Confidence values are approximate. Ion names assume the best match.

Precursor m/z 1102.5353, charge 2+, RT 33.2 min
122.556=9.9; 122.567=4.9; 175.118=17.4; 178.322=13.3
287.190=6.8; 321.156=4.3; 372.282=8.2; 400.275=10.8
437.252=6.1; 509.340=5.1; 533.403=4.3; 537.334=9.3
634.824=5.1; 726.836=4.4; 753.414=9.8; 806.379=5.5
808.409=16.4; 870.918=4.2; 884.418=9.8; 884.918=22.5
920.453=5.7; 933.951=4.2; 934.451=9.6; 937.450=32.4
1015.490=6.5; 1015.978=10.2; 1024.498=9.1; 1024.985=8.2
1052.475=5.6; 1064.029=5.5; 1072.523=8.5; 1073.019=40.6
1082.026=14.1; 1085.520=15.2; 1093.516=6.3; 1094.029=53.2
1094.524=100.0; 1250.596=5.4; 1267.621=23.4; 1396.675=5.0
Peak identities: 175.118 [y1], 437.252 [y3], 808.409 [y6], 937.450 [y7], 1052.475 [y8], 287.190 [b1], 400.275 [b2], 537.334 [b3], 753.414 [b5], 1267.621 [b9], 1396.675 [b10], 884.418 [b13^2], 933.951 [b14^2], 1015.490 [b15^2], 321.156 [y2-NH3], 1250.596 [b9-NH3], 372.282 [a2], 509.340 [a3], 1093.516 [p-H2O^2], 1094.029 [p-NH3^2], 1094.524 [p-NH3^2+i]
Candidate: [TMT6plex]-GLHSENREDEGWQVYR (confidence 99%)
Theoretical neutral mass: 2203.0609 Da
Mass error: -2.2 ppm
Matched intensity: 63%
Bonds covered: 10 of 15
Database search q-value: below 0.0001
Protein: Mitotic interactor and substrate of PLK1 (MISP, Q8IVT2)
Protein's organism: Homo sapiens
Precursor neutral mass: 2203.056 Da

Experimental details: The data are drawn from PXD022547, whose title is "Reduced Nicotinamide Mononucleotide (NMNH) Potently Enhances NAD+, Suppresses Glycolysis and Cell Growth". Sample species: Homo sapiens. Proteins extracted in 8 M urea, reduced, alkylated, trypsin digested 14 h, TMT sixplex labelled, pooled, desalted, HPLC fractionated; nano-LC-MS/MS on Orbitrap Fusion Lumos in data-dependent acquisition. Experimental condition: material: cultured cells. Digestion: trypsin. Fragment spectra were generated by HCD and measured on Orbitrap Fusion Lumos.